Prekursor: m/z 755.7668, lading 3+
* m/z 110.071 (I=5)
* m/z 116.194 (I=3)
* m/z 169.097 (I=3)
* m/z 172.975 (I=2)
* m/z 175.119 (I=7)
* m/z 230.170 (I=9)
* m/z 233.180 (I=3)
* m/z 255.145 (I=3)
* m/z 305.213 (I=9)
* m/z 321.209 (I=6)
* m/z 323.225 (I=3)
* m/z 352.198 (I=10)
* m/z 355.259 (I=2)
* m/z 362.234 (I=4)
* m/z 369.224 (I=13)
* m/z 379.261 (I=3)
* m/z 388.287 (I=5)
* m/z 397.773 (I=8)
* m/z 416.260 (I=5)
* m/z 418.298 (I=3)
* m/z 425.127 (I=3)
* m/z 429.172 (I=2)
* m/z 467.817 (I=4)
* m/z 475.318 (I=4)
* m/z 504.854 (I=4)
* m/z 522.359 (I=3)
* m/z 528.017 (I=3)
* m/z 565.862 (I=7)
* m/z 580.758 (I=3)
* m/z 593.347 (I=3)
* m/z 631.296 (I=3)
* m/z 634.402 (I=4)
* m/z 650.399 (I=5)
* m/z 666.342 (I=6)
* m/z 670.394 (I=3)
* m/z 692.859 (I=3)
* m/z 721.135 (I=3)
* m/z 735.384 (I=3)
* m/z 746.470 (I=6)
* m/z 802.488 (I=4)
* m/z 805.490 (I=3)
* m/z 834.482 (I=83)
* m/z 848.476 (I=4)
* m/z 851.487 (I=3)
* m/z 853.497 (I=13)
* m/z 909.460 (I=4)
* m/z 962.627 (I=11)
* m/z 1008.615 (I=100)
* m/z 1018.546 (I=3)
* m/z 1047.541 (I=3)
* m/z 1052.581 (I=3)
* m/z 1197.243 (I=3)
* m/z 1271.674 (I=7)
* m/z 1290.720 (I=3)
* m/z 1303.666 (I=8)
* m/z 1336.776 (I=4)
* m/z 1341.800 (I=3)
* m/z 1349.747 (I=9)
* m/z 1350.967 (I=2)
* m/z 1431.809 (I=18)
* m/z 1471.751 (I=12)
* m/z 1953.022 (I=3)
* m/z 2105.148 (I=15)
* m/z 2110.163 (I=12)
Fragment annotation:
y1	175.119
y3	369.224
y6	650.399
y8	834.482
y13	1303.666
y15	1471.751
b1	362.234
b2++	397.773
b4	962.627
b6++	565.862
b9	1431.809
y2-NH3	255.145
y3-NH3	352.198
intact tag	305.213
Top candidate: [TMTpro]-GK[TMTpro]PAPAEGDPSPALPPR - 0.99
Modifications: a TMTpro tag on the N-terminus and a TMTpro tag on K2 | Molecular formula: C89[13C]14H167N23[15N]4O29 | Calculated mass: 2264.2774 Da | Cleavages seen: 8 of 16 | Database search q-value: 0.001 | From protein: Pro-neuregulin-1, membrane-bound isoform (Nrg1, Q6DR98) | Residues: 22-38 | Neutral mass: 2264.279 Da | Order not shown by the fragments: P3-A4, P5-A6, E7-D9, P10-S11, P12-L14

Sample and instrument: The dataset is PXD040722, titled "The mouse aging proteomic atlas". The sample derives from Mus musculus. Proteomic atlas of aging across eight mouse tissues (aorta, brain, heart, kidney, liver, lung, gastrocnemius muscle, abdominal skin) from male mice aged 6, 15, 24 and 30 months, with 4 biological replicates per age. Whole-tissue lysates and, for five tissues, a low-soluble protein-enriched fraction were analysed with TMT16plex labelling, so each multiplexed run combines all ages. The sample: strain: C57BL/6J; genotype: wild type; mixed in run: ages 6, 15, 24 and 30 months. Peptides were produced with trypsin as the protease. The instrument was Orbitrap Fusion Lumos.